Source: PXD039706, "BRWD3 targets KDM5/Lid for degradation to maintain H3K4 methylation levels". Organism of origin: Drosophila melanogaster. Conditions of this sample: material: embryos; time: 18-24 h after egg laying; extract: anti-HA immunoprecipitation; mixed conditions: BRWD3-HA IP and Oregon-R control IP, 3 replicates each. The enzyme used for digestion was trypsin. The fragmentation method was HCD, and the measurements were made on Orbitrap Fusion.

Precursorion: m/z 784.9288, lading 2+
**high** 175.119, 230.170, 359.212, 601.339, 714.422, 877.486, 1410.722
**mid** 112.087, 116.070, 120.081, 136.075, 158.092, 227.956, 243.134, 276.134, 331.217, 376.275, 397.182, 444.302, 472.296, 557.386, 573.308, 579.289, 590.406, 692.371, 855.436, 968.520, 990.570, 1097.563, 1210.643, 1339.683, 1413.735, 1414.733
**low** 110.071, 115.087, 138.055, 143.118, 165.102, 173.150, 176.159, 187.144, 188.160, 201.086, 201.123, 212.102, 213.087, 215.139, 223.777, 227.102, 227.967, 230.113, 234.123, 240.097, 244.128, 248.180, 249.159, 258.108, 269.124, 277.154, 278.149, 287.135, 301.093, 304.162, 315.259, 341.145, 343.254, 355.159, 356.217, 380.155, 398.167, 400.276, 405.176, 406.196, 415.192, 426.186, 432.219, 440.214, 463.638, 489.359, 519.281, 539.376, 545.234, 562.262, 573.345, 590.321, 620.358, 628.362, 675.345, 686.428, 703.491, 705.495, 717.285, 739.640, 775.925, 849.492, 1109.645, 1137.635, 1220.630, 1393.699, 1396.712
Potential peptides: {"[TMT6plex]-EIELYLFQER": "99%"}
PTMs: a TMT 6/10/11-plex tag on the N-terminus | Elemental formula: C70[13C]4H114N15[15N]O21 | Calculated monoisotopic mass: 1567.8449 Da | Intensity explained: 66% | Bond coverage: 9 of 9 | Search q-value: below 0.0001 | Protein match: Protein ref(2)P (ref(2)P, P14199) | Protein positions: 36-45 | Stretches of unproven order: none
Fragment annotation:
  112.087 R-NH3 immonium
  120.081 F immonium
  136.075 Y immonium
  158.092 y_1-NH3
  175.119 y_1
  215.139 int. IE-CO
  230.113 int. QE-CO
  230.170 whole tag
  240.097 int. QE-H2O
  243.134 int. IE
  249.159 int. LY-CO
  258.108 int. QE
  276.134 int. FQ
  277.154 int. LY
  287.135 y_2-NH3
  304.162 y_2
  331.217 a_1
  356.217 int. IEL
  359.212 b_1
  405.176 int. FQE
  406.196 int. ELY
  415.192 y_3-NH3
  432.219 y_3
  444.302 a_2
  472.296 b_2
  519.281 int. IELY
  562.262 y_4-NH3
  573.345 a_3
  579.289 y_4
  601.339 b_3
  675.345 y_5-NH3
  686.428 a_4
  692.371 y_5
  714.422 b_4
  775.925 precursor-H2O++
  849.492 a_5
  855.436 y_6
  877.486 b_5
  968.520 y_7
  990.570 b_6
  1097.563 y_8
  1109.645 a_7
  1137.635 b_7
  1210.643 y_9